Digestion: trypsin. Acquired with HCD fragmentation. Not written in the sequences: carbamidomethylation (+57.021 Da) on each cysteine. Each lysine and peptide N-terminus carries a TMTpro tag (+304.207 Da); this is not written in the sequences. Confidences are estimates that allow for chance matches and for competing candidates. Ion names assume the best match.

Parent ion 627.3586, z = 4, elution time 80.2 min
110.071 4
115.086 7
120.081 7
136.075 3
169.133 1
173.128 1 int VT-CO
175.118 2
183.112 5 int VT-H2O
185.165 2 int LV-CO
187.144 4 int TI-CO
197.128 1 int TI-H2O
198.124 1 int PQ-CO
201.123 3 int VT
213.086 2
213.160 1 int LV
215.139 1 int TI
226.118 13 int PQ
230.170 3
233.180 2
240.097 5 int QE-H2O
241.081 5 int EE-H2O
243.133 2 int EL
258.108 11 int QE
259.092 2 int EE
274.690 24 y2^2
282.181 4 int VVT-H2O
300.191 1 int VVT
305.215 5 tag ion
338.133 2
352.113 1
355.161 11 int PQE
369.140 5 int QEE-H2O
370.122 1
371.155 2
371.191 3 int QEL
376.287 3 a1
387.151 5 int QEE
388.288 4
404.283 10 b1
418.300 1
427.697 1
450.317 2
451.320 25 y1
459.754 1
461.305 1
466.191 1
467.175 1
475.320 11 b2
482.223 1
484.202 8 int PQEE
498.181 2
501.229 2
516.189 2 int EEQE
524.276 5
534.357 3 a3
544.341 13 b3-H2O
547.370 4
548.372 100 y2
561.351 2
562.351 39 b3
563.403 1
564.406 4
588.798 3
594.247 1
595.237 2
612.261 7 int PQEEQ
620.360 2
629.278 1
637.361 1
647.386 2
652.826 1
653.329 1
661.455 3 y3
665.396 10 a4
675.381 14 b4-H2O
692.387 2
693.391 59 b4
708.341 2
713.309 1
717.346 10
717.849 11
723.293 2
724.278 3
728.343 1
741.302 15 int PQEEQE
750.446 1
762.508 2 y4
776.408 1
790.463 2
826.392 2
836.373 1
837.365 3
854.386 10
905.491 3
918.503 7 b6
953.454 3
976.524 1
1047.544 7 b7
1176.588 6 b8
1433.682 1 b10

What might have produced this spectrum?
VASMPQEEQELVVTIPK
Posterior probability: 99%

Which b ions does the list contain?
b1, b2, b3, b4, b6, b7, b8 and b10.

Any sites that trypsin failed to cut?
Count: 0.

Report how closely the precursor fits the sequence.
The calculated m/z is 627.3575, so the error is +1.7 ppm.

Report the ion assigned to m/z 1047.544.
m/z 1047.544 represents b7, namely the first 7 residues (VASMPQE), charge 1+.